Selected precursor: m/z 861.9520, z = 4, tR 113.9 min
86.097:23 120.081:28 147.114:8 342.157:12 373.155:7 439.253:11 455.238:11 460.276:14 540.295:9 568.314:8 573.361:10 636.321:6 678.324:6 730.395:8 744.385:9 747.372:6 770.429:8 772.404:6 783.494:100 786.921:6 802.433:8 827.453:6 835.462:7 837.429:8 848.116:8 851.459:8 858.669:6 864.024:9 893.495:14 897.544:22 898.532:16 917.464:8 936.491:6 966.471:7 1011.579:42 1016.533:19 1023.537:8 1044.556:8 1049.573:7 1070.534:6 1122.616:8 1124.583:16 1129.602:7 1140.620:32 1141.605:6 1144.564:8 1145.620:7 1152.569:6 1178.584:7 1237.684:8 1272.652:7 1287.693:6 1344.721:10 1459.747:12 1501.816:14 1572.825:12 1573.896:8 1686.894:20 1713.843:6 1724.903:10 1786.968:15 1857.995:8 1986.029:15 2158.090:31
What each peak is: y1 +K = 147.114 | y4 +DVV = 460.276 | y5 +L = 573.361 | y7 +PL = 783.494 | y8 +N = 897.544 | y9 +N = 1011.579 | y10 +E = 1140.620 | y11 +F = 1287.693 | y12 +G = 1344.721 | y13 +D = 1459.747 | b3 +GFH = 342.157 | b4 +L = 455.238 | b5 +L = 568.314 | b7 +TT = 770.429 | b8 +K = 898.532 | b13 = 1501.816 | b14(2+) +A = 786.921 | b15 +N = 1686.894 | b16(2+) +V = 893.495 | b18 +AE = 1986.029 | b20 +DG = 2158.090 | y10-18 = 1122.616 | b20-18(2+) = 1070.534 | b21-17(2+) = 1144.564 | int. PLLD = 439.253 | imm(L/I) = 86.097 | imm(F) = 120.081
Peptide call: GFHLLTTKPVMYIANVAEDGFENNPLLDVVK
Match probability: 0.99
PTMs: none | Molecular formula: C158H246N38O46S | Calculated monoisotopic mass: 3443.7799 Da | Precursor error: -0.3 ppm | Share of listed intensity explained: 62%

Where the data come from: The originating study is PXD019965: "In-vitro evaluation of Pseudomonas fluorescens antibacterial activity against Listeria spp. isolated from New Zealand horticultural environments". The sample under study is from Pseudomonas fluorescens. Recorded for this sample: material: cells; medium: BHI broth; time: 24 h growth; extract: whole-cell lysate, tryptic digest. The peptides result from digestion with trypsin. Instrument = TripleTOF 6600.